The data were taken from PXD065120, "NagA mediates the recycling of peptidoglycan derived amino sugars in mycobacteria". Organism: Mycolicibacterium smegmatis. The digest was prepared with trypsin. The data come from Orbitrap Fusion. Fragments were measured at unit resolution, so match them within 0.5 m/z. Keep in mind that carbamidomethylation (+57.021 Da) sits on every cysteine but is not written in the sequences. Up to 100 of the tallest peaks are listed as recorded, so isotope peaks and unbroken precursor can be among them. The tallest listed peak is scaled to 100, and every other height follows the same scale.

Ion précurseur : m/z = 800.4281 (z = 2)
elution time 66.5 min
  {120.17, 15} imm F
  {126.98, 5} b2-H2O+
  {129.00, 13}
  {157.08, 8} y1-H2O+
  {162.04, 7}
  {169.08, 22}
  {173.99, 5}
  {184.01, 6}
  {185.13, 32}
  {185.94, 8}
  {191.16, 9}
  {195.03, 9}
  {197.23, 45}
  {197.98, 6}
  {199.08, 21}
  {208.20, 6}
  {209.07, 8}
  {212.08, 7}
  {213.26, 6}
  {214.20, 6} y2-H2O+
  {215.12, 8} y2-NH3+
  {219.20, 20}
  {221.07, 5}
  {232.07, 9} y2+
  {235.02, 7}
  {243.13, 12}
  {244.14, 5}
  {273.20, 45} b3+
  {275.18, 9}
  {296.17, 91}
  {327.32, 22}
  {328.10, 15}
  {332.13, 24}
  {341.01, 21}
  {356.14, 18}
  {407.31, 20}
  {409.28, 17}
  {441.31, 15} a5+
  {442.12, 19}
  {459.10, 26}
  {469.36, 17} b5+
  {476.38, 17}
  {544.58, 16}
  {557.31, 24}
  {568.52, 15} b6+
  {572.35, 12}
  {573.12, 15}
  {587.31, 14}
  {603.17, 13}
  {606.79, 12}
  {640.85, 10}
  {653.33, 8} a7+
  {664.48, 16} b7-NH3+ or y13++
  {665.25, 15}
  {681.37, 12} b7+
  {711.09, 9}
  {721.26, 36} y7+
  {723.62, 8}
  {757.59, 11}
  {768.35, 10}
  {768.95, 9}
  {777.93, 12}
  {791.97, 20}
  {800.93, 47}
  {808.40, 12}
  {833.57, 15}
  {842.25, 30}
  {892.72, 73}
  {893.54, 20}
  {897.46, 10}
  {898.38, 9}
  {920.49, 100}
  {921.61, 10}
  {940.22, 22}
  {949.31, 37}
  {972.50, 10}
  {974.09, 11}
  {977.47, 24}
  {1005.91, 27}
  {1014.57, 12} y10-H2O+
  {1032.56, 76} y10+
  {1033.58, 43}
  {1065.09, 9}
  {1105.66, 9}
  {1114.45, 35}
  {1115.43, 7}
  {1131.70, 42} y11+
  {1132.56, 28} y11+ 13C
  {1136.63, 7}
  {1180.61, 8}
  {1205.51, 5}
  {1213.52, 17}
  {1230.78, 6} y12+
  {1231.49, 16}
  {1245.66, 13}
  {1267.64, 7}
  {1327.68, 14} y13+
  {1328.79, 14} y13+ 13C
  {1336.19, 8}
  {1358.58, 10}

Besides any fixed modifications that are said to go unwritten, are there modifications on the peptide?
The answer is no.

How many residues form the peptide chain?
The peptide has 16 residues.

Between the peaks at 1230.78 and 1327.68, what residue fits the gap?
Delta = 96.90; match: proline (P) (residue mass 97.05).

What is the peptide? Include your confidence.
SGQPVVLPTPGTSFGR [firm, 99%]

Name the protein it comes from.
Non-ribosomal peptide synthetase (mps1, Q3L892), residues 2690 to 2705; number of other genes with the same peptide: 1.

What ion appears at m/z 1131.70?
At m/z 1131.70 the ion is y11+, which denotes the last 11 residues (VLPTPGTSFGR), charge 1+.